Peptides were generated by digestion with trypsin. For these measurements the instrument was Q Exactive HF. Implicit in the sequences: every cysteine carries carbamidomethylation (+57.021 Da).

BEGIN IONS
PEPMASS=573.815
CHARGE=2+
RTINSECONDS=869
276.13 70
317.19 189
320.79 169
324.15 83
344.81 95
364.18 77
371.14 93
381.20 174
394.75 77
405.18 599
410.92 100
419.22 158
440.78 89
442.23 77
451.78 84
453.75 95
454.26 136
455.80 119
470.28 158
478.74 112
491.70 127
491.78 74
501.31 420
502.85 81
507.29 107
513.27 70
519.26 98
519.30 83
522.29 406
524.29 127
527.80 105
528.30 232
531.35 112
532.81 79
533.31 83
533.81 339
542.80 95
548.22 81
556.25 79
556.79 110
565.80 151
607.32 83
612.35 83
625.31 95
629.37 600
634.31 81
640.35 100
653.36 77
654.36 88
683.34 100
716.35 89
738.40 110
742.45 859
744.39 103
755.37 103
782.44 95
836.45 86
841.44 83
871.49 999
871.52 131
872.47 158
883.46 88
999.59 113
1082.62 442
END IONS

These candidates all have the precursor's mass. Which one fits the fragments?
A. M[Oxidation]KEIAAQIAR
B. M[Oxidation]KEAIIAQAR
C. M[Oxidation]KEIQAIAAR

C, peptide M[Oxidation]KEIQAIAAR.

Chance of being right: 99%
Assigned peaks: 317.19 y3 | 501.31 y5 | 629.37 y6 | 742.45 y7 | 871.49 y8 | 999.59 y9 | 276.13 b2 | 405.18 b3 | 612.35 y6-NH3 | 491.78 y9-NH3 2+ | 454.26 b4-CH4SO | 653.36 b6-CH4SO | 883.46 b8-H2O | 442.23 int(EIQA)